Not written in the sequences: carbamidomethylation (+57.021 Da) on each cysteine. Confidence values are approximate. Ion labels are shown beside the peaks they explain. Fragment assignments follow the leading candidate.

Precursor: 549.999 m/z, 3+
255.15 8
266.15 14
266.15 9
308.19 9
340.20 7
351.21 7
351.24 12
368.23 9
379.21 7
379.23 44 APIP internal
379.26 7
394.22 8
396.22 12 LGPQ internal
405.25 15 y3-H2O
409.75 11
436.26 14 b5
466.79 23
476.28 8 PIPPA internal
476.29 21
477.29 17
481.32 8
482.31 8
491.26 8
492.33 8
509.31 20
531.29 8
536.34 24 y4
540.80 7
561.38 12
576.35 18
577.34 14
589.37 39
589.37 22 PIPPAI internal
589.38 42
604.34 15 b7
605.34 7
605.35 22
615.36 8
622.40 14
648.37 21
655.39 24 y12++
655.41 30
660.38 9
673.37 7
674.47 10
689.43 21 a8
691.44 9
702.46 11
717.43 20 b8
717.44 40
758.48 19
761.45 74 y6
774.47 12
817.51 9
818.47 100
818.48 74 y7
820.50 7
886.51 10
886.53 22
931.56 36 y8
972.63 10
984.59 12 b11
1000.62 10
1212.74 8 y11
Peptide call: GAPIPPAILGPQLLYK
Posterior probability: 99%
PTMs: none
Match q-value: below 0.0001
Residues whose order the peaks leave open: G1-I4, P6-A7, L13-K16

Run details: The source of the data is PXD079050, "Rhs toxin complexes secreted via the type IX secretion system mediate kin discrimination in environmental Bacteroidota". Organism: Chryseobacterium nematophagum. Proteins were cut into peptides with trypsin. Instrument = timsTOF HT.